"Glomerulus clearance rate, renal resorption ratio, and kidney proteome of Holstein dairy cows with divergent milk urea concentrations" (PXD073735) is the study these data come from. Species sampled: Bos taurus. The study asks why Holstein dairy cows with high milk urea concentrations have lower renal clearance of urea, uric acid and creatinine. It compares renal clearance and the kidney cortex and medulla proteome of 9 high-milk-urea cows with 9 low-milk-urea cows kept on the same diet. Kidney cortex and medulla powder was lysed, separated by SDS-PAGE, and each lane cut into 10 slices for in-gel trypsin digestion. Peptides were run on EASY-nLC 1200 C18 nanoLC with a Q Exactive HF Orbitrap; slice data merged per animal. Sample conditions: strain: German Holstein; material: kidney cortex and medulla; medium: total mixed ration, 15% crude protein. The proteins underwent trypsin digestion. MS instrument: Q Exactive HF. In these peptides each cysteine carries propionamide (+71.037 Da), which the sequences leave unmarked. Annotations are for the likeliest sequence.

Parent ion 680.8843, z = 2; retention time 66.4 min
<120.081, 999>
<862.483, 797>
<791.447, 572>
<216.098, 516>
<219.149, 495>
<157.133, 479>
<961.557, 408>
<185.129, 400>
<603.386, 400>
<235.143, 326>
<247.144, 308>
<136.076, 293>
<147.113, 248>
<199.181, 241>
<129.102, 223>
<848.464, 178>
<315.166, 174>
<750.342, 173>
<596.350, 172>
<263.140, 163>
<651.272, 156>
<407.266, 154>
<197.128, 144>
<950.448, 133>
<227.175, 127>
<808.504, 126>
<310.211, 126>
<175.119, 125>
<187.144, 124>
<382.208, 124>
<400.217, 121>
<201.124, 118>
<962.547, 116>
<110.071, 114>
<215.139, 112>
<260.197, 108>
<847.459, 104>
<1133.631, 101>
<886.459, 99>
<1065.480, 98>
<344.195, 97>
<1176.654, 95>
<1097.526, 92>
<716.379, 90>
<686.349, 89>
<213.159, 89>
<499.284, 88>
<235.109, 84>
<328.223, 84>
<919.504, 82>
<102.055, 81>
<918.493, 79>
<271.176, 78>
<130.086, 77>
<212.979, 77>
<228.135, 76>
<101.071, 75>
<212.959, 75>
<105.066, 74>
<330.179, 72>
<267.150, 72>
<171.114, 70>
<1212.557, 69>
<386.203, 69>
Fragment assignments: {"147.113": "y1 +K", "260.197": "y2 +L", "407.266": "y3 +F", "603.386": "y5 +PV", "791.447": "y7 +GM", "862.483": "y8 +A", "961.557": "y9 +V", "1176.654": "y11 +SQ", "185.129": "b2 +AL", "400.217": "b4 +SQ", "499.284": "b5 +V", "129.102": "y1-H2O", "130.086": "y1-NH3", "382.208": "b4-H2O", "157.133": "a2", "171.114": "internal VA", "197.128": "internal PV", "201.124": "internal LS", "216.098": "internal SQ", "219.149": "internal VF-CO", "228.135": "internal QV", "247.144": "internal VF", "315.166": "internal SQV", "344.195": "internal PVF", "386.203": "internal SQVA", "101.071": "immonium Q", "120.081": "immonium F"}
Sequences that fit:
1) ALSQVAGMPVFLK: 99%
Elemental formula: C63H105N15O16S | Calculated mass: 1359.7584 Da | Precursor mass error: -3.2 ppm | Explained intensity: 62% | Bonds covered: 8 of 12 | From protein: L-serine deaminase (SDSL, A5PKH5) | Observed mass: 1359.754 Da | Peptide ends: one end was not made by the enzyme | Residues whose order the peaks leave open: A1-L2, S3-Q4, G7-M8, P9-V10